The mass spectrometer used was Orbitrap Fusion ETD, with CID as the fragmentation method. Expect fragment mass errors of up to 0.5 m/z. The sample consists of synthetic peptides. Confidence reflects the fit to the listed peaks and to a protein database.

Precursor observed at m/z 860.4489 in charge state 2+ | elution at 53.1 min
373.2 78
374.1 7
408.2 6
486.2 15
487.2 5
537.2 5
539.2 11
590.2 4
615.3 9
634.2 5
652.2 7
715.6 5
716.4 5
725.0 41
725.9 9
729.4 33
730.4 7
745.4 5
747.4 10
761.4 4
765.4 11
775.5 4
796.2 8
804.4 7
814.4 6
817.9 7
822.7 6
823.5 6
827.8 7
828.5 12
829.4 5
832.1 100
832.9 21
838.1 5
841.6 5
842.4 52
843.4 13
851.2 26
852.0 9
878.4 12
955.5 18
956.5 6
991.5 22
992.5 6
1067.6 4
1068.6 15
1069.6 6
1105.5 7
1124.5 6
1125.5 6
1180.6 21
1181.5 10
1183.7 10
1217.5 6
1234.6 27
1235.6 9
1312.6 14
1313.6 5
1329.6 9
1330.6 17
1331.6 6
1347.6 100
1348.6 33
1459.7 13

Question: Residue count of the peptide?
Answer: Peptide length = 14 residues.

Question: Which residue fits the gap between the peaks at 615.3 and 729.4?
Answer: It works out to 114.1, which fits asparagine (N) (residue mass 114.0).

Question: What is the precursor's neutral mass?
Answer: 1718.883 Da, the result of (m/z minus 1.00728) times 2.

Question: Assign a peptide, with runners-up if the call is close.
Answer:
1. M(+15.99)LFEDLLLNEIPEK (very high)

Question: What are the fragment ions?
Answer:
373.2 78 y(3)
374.1 7 y(3) iso1
408.2 6 b(3)
486.2 15 y(4)
487.2 5 y(4) iso1
537.2 5 b(4)
539.2 11 unknown
590.2 4 unknown
615.3 9 y(5)
634.2 5 b(5)-H2O
652.2 7 b(5)
715.6 5 unknown
716.4 5 unknown
725.0 41 unknown
725.9 9 unknown
729.4 33 y(6)
730.4 7 unknown
745.4 5 unknown
747.4 10 b(6)-H2O
761.4 4 unknown
765.4 11 b(6)
775.5 4 unknown
796.2 8 unknown
804.4 7 unknown
814.4 6 unknown
817.9 7 unknown
822.7 6 unknown
823.5 6 unknown
827.8 7 unknown
828.5 12 unknown
829.4 5 unknown
832.1 100 unknown
832.9 21 unknown
838.1 5 unknown
841.6 5 unknown
842.4 52 y(7)
843.4 13 y(7) iso1
851.2 26 precursor-H2O^2+
852.0 9 unknown
878.4 12 b(7)
955.5 18 y(8)
956.5 6 y(8) iso1
991.5 22 b(8)
992.5 6 b(8) iso1
1067.6 4 unknown
1068.6 15 y(9)
1069.6 6 y(9) iso1
1105.5 7 b(9)
1124.5 6 unknown
1125.5 6 unknown
1180.6 21 unknown
1181.5 10 unknown
1183.7 10 y(10)
1217.5 6 b(10)-NH3
1234.6 27 b(10)
1235.6 9 b(10) iso1
1312.6 14 y(11)
1313.6 5 y(11) iso1
1329.6 9 b(11)-H2O
1330.6 17 b(11)-NH3
1331.6 6 b(11)-NH3 iso1
1347.6 100 b(11)
1348.6 33 b(11) iso1
1459.7 13 y(12)

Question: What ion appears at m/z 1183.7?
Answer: It is y(10) at m/z 1183.7: the last 10 residues (DLLLNEIPEK), charge 1+.

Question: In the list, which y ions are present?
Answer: y3, y4, y5, y6, y7, y8, y9, y10, y11 and y12.